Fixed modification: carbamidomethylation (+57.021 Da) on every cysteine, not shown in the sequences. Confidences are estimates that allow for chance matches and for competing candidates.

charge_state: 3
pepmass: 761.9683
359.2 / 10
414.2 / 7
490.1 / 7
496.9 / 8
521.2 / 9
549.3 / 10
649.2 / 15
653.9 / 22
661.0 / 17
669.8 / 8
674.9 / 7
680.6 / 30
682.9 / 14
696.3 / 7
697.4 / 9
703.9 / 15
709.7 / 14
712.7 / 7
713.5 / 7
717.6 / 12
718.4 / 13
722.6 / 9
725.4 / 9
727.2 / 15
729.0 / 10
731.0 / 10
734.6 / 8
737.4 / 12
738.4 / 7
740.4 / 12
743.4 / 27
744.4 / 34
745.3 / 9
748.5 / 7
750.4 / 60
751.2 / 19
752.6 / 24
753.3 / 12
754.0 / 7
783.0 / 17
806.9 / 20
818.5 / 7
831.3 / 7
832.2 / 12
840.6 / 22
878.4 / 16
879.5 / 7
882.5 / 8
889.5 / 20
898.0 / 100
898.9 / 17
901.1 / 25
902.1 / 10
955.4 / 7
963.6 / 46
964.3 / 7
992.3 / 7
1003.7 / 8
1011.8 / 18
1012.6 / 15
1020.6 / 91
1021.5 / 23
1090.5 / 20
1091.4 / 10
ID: DENMDDEEKWNNDQSASEK
Confidence in the match: 99%
Not ruled out: none
Molecular formula: C90H134N26O42S | Mass error: -1.7 ppm | Share of listed intensity explained: 39% | Bonds covered: 11 of 18 | Observed mass: 2282.883 Da
Interpreted peaks:
mz,ion
359.2,b3
490.1,b4
496.9,y9^2+
521.2,y5
649.2,y6
653.9,y11^2+
703.9,b11^2+
718.4,y12^2+
783.0,y13^2+
818.5,b13^2+
840.6,y14^2+
878.4,y8
879.5,y8 isotope
882.5,b14^2+
898.0,y15^2+
963.6,y16^2+
992.3,y9
1020.6,y17^2+

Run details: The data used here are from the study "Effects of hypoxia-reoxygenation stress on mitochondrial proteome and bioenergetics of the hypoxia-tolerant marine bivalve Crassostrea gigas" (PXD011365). Sample origin: Magallana gigas. Experimental condition: material: gill mitochondria; extract: phosphoprotein-enriched mitochondrial proteins. Digestion was done with trypsin. The fragment scans are low resolution (about ±0.5 m/z).